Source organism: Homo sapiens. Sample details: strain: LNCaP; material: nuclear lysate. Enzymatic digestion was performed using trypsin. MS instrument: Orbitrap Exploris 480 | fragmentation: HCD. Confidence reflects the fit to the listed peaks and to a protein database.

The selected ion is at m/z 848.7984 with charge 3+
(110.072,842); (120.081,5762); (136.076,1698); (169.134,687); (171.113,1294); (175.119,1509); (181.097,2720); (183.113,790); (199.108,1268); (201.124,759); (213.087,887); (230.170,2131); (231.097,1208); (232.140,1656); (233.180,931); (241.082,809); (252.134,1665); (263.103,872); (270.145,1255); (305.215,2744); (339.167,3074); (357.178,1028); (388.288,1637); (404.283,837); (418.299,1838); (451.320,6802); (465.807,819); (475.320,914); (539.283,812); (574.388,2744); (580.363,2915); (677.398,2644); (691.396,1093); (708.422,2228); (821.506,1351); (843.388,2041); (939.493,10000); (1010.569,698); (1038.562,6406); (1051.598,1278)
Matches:
  [TMTpro]-LGVCFDVPTASVTEIQEK[TMTpro] (confidence 99%)
Modified residues: a TMTpro tag on the N-terminus and a TMTpro tag on K18
Molecular formula: C101[13C]14H188N22[15N]4O35S
Monoisotopic mass: 2543.3802 Da
Matched intensity: 76%
Protein match: Nucleolar RNA helicase 2 (DDX21, Q9NR30)
Residues: 679-696
Residues whose order the peaks leave open: F5-D6, P8-V12, T13-E14
Identified fragments: y1 451.320; y2 580.363; y3 708.422; y4 821.506; y6 1051.598; b1 418.299; b2 475.320; b3 574.388; b4 677.398; b6 939.493; b7 1038.562; y3-NH3 691.396; a7 1010.569; int. PT-CO 171.113; int. PT-H2O 181.097; int. VT-H2O 183.113; int. PT 199.108; int. VT 201.124; int. TE-H2O 213.087; int. TE 231.097; int. PTA-H2O 252.134; int. FD 263.103; int. PTA 270.145; int. PTAS 357.178; Imm-F 120.081; whole tag 305.215